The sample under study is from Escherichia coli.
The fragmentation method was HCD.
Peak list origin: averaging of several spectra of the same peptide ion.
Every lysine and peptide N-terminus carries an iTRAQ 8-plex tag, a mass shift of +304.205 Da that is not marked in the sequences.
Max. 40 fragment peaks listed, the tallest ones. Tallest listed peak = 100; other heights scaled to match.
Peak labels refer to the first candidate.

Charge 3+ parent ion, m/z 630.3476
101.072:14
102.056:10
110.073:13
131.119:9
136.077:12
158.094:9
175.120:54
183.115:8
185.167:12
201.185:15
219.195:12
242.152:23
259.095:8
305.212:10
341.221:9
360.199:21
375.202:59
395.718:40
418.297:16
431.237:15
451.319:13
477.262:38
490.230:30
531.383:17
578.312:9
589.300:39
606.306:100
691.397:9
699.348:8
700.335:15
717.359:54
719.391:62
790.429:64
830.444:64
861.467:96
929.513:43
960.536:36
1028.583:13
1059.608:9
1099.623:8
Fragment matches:
175.120 y1
375.202 y3
490.230 y4
589.300 y5
717.359 y6
830.444 y7
929.513 y8
1028.583 y9
1099.623 y10
477.262 b2
606.306 b3
719.391 b4
790.429 b5
861.467 b6
960.536 b7
1059.608 b8
158.094 y1-NH3
699.348 y6-H2O
700.335 y6-NH3
578.312 a3
691.397 a4
242.152 LQ internal
341.221 VLQ internal
101.072 immonium Q
102.056 immonium E
305.212 intact tag
First choice: GDEIAAVVLQVDAER
Conf.: 99%
Elemental formula: C74[13C]7H137N22[15N]O28 | Residues whose order the peaks leave open: G1-D2, A13-E14